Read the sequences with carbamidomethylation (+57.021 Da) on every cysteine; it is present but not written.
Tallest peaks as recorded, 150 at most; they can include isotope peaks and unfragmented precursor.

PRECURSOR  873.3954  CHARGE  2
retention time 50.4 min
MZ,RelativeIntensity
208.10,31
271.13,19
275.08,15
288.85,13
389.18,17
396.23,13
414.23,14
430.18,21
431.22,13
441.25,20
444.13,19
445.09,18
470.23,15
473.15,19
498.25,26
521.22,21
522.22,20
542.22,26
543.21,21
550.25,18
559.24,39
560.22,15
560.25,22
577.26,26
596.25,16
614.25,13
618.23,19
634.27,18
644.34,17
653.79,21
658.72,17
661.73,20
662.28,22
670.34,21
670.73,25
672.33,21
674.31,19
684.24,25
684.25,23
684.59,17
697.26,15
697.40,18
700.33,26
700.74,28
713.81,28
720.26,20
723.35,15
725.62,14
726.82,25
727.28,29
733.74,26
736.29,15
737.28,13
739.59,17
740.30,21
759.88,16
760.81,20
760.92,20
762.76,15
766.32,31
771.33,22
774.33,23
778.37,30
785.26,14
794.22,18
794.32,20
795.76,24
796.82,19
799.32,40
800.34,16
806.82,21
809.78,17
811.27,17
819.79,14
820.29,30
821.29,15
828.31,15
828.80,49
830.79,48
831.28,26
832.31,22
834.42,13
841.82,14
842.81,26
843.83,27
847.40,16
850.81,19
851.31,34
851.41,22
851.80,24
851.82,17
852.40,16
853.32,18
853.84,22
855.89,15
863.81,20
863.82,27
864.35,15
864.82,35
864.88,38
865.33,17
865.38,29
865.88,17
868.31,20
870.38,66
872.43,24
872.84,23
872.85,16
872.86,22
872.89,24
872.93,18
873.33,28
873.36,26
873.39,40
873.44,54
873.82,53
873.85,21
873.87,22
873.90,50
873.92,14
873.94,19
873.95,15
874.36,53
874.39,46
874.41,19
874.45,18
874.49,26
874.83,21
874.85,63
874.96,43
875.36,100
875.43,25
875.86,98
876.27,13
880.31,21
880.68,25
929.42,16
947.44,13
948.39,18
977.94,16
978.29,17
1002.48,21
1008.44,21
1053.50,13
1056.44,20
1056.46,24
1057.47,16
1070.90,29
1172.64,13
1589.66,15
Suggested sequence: unassigned

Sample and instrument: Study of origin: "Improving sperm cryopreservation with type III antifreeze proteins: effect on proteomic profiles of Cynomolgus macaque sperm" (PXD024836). Conditions of this sample: organism: Macaca fascicularis; material: sperm. Enzyme used for proteolysis: trypsin. Spectra were acquired on timsTOF Pro.